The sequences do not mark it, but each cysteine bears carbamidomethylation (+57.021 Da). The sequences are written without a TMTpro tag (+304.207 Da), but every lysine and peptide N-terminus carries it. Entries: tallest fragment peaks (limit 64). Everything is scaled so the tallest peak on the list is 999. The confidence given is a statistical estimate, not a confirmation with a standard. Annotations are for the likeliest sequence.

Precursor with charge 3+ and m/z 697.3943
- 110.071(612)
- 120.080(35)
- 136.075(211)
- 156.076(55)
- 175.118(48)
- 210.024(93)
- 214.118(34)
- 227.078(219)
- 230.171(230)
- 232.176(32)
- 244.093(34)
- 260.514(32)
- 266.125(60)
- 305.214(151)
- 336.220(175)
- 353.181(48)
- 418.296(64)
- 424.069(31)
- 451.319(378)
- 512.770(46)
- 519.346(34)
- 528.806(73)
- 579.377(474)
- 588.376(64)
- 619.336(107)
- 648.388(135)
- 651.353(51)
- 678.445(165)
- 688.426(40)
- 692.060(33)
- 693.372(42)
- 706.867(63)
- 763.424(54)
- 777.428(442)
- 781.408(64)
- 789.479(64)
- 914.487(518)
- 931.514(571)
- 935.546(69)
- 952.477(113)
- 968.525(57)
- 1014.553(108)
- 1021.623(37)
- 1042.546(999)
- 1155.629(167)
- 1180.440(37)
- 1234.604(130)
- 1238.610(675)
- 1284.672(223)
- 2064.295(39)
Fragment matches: 110.071 is Imm-H | 266.125 is internal HQ | 305.214 is intact tag | 418.296 is b_1 | 451.319 is y_1 | 512.770 is b_6-18^2+ | 519.346 is b_2 | 579.377 is y_3 | 648.388 is b_3 | 678.445 is y_4 | 706.867 is b_9^2+ | 777.428 is b_4 | 789.479 is y_5-17 | 914.487 is b_5 | 935.546 is y_6 | 1014.553 is a_6 | 1042.546 is b_6 | 1155.629 is b_7 | 1284.672 is b_8
Peptide call: LTEEHQIEQVGAK, probability 99%
Modified residues: only the fixed ones
Mass error: -2.6 ppm
Cleavages seen: 11 of 12
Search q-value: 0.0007
Neutral mass: 2089.161 Da
Stretches of unproven order: G11-A12

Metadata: For digestion, trypsin was used. Analysis was carried out on Orbitrap Exploris 480. Where isotope peaks gave a fragment's charge, it was converted to its singly charged m/z.